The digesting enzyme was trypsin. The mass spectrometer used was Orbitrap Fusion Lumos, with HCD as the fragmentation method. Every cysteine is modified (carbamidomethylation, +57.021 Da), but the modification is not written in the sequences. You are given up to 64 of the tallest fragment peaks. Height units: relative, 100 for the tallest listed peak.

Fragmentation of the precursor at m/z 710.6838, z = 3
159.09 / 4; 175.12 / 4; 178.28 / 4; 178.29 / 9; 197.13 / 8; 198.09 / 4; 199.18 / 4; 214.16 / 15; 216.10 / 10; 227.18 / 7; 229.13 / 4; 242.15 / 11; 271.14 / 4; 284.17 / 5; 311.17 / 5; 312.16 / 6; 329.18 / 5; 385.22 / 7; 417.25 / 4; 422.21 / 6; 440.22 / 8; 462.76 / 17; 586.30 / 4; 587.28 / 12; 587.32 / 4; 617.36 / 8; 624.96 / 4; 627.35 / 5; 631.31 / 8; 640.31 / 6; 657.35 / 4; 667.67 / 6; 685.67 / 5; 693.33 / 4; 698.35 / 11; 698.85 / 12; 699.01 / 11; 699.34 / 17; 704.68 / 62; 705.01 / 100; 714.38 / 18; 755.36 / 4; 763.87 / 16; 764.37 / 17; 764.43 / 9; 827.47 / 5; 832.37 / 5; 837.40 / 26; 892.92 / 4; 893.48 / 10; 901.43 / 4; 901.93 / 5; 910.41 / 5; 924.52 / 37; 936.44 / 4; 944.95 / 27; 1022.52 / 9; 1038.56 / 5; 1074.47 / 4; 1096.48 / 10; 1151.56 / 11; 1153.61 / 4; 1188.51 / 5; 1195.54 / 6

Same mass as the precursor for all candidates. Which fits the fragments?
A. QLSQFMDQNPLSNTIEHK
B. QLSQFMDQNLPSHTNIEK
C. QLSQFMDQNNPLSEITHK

C, that is, QLSQFMDQNNPLSEITHK. How many b and y ions does each candidate match? 10 for A, 8 for B and 15 for C.

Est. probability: 99%
Peak labels:
mz,ion
705.01,p-NH3+++
704.68,p-H2O+++
924.52,y8
944.95,y16++
837.40,y14++
714.38,y6
462.76,y8++
764.37,y13++ 13C
763.87,y13++
214.16,a2
698.85,y12++ 13C
587.28,b5-NH3
698.35,y12++
242.15,b2
216.10,int SQ
440.22,b4-NH3
385.22,y3
312.16,b3-NH3
901.93,y15++ 13C
284.17,y2
1188.51,b10-H2O
1038.56,y9
827.47,y7
832.37,b7-H2O
627.35,y5
311.17,b3-H2O
329.18,b3
586.30,b5-H2O
901.43,y15++
1074.47,b9-H2O
755.36,y13-NH3++
892.92,y15-NH3++
936.44,y16-NH3++
198.09,int SQ-H2O